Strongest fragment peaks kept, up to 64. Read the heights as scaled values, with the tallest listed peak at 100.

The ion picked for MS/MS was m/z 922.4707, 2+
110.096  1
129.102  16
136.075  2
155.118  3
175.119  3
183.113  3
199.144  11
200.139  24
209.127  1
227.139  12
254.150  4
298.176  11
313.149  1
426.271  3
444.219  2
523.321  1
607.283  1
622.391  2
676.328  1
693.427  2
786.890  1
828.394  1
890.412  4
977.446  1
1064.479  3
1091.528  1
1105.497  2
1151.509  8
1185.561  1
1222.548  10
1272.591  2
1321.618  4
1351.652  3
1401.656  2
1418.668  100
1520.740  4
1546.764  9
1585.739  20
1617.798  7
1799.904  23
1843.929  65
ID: [Delta:H(2)C(2)]-TVAKPVASSSPWYGPDR - good
Mods: an acetaldehyde adduct on the N-terminus
Error: +0.2 ppm
Explained intensity: 76%
Bond coverage: 12 of 16
Residues the ladder does not order: T1-V2, P11-W12, G14-D16
Interpreted peaks:
110.096  1 = ?
129.102  16 = ?
136.075  2 = imm Y
155.118  3 = ?
175.119  3 = y1
183.113  3 = ?
199.144  11 = a2
200.139  24 = internal AK
209.127  1 = b2-H2O
227.139  12 = b2
254.150  4 = ?
298.176  11 = b3
313.149  1 = ?
426.271  3 = b4
444.219  2 = y4
523.321  1 = b5
607.283  1 = y5
622.391  2 = b6
676.328  1 = ?
693.427  2 = b7
786.890  1 = ?
828.394  1 = ?
890.412  4 = y7
977.446  1 = y8
1064.479  3 = y9
1091.528  1 = ?
1105.497  2 = ?
1151.509  8 = y10
1185.561  1 = ?
1222.548  10 = y11
1272.591  2 = ?
1321.618  4 = y12
1351.652  3 = ?
1401.656  2 = ?
1418.668  100 = y13
1520.740  4 = ?
1546.764  9 = y14
1585.739  20 = ?
1617.798  7 = y15
1799.904  23 = ?
1843.929  65 = prec

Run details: Species sampled: Nicotiana benthamiana. The sample: material: leaf nuclear fractions and isolated Cajal bodies; extract: fluorescence-activated sorted nuclei and particles, crosslink reversed; method: label-free, Orbitrap Exploris 480, top20 HCD; pooled peak list. Protein digestion was performed with trypsin. Charge deconvolution was applied to those fragments whose charge was readable.